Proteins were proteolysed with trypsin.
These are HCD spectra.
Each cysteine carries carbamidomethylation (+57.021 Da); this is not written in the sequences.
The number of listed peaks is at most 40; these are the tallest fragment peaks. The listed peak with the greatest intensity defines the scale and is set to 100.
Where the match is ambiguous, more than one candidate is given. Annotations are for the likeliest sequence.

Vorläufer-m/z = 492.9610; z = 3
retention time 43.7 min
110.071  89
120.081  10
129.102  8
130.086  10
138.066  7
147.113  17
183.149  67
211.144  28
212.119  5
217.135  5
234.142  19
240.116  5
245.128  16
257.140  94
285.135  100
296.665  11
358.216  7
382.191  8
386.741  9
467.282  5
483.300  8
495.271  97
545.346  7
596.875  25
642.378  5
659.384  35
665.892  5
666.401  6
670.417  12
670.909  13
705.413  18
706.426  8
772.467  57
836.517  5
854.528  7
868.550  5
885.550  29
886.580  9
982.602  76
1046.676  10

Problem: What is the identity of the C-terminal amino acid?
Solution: Lysine [K].

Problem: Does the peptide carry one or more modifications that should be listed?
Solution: No reportable modification.

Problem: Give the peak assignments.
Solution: H immonium 110.071, F immonium 120.081, y1-H2O 129.102, y1-NH3 130.086, y1 147.113, int PI-CO 183.149, int PI 211.144, int FP-CO 217.135, int FP 245.128, a2 257.140, b2 285.135, b5^2 296.665, b3 382.191, y6^2 386.741, y8-NH3^2 483.300, b4 495.271, y4 545.346, y10^2 596.875, y5 659.384, b11^2 665.892, y11^2 670.417, b6 705.413, y6 772.467, y7 885.550, y8 982.602

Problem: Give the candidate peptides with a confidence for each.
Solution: HFPIPLINRLEK
Est. probability: 99%
Also possible: n/a

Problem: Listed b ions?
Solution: b2, b3, b4, b5, b6 and b11.

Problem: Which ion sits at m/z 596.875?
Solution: The peak at m/z 596.875 belongs to y10^2, i.e. the last 10 residues (PIPLINRLEK), charge 2+.

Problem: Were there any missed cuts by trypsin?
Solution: 1 (after R9).

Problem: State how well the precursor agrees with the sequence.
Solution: By calculation the m/z is 492.9610, which means an error of -0.1 ppm.